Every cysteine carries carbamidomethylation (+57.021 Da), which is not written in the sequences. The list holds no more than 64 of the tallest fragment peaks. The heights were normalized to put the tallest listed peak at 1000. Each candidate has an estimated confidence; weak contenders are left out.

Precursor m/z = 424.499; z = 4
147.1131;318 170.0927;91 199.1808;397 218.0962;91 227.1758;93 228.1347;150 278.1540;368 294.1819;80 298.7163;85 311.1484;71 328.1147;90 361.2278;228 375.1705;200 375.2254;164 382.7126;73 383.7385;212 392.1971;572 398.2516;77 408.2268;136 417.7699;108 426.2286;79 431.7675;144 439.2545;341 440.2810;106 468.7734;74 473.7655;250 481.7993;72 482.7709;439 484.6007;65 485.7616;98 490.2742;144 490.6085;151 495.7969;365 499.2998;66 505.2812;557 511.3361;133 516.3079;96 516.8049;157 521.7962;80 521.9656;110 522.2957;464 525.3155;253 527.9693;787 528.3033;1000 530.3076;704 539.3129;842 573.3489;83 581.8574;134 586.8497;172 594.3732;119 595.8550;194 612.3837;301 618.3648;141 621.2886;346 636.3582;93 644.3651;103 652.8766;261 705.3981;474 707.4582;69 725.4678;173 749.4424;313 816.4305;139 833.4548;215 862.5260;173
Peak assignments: 147.1131 (y1); 278.1540 (y2); 392.1971 (y3); 505.2812 (y4); 618.3648 (y5); 705.3981 (y6); 833.4548 (y7); 485.7616 (y8(2+)); 490.2742 (y12(3+)); 527.9693 (y13(3+)); 227.1758 (b2); 511.3361 (b4); 725.4678 (b6); 862.5260 (b7); 431.7675 (b7(2+)); 495.7969 (b8(2+)); 539.3129 (b9(2+)); 595.8550 (b10(2+)); 375.1705 (y3-NH3); 816.4305 (y7-NH3); 408.2268 (y7-H2O(2+)); 707.4582 (b6-H2O); 530.3076 (b9-H2O(2+)); 586.8497 (b10-H2O(2+)); 199.1808 (a2); 228.1347 (int IN); 398.2516 (int LRQ); 499.2998 (int RQLT); 490.6085 (y12(3+) isotope); 528.3033 (y13(3+) isotope)
Best match: ILRQLTHQSIINMK (almost certain)
Modifications: none; Molecular formula: C74H131N23O20S; Cleavages seen: 11 of 13; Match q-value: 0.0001; Stretches of unproven order: R3-Q4, L5-T6

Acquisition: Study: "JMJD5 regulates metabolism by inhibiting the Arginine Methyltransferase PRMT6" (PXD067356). The study's record names Homo sapiens and Mus musculus. The study asks how the dioxygenase JMJD5 acts on its targets and identifies arginine hydroxylation of ISY1, which then inhibits PRMT6. These runs analyse ISY1 in the presence of wild-type or catalytically dead JMJD5, in triplicate, presumably to detect the JMJD5-dependent hydroxylation. Sample details: genotype: JMJD5 wild type. Peptides were generated by digestion with trypsin. Mass spectrometer Orbitrap Fusion Lumos, fragmentation HCD.